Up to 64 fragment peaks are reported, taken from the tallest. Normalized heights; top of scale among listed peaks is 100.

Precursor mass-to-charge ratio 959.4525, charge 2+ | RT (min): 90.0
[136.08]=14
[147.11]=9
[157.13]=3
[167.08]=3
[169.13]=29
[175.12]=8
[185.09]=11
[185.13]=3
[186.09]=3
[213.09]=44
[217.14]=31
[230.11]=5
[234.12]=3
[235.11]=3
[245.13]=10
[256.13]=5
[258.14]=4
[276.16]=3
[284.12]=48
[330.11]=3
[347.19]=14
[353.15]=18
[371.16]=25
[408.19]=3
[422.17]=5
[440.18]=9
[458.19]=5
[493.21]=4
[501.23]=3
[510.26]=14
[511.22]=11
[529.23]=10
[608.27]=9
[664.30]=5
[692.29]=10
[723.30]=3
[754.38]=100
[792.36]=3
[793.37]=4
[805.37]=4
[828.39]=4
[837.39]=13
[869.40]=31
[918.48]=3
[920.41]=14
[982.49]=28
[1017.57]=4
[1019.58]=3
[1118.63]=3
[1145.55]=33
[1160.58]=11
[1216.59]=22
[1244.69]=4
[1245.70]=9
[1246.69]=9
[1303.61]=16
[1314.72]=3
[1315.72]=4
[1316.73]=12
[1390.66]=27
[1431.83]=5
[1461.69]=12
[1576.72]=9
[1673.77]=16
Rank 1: LMPDASSAYIDPFYAEK (99%)
Formula: C88H128N18O28S; Calculated monoisotopic mass: 1916.8866 Da; Error: +2.0 ppm; Cleavages seen: 14 of 16; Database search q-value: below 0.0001; Source protein: Glutamine synthetase (Pden_4462, A1BAI2); Residues: 68-84; Taxon: Paracoccus denitrificans; Neutral mass: 1916.890 Da
Peak annotations:
147.11 y1
276.16 y2
347.19 y3
510.26 y4
754.38 y6
869.40 y7
982.49 y8
1145.55 y9
1216.59 y10
1303.61 y11
1390.66 y12
1461.69 y13
1576.72 y14
1673.77 y15
837.39 y15^2
245.13 b2
258.14 y2-H2O
828.39 y15-H2O^2
217.14 a2
185.09 internal PD-CO
213.09 internal PD
235.11 internal AY
284.12 internal PDA
371.16 internal PDAS
408.19 internal PFY
458.19 internal PDASS
511.22 internal FYAE
529.23 internal PDASSA
608.27 internal PFYAE
136.08 imm. Y

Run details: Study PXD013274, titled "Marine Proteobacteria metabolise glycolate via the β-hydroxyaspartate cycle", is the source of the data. Taxon: Paracoccus denitrificans PD1222. Mid-exponential cells in minimal medium with succinate or glycolate; SDS lysis with heat and sonication, TCEP reduction, iodoacetamide alkylation, SP3 cleanup, trypsin digestion, C18 desalting; LC-MS/MS on Q Exactive. Sample conditions: strain: PD1222; material: cells; time: mid-exponential phase; extract: SDS lysate, tryptic peptides (SP3). The digest was prepared with trypsin. The mass spectrometer used for acquisition was Q Exactive.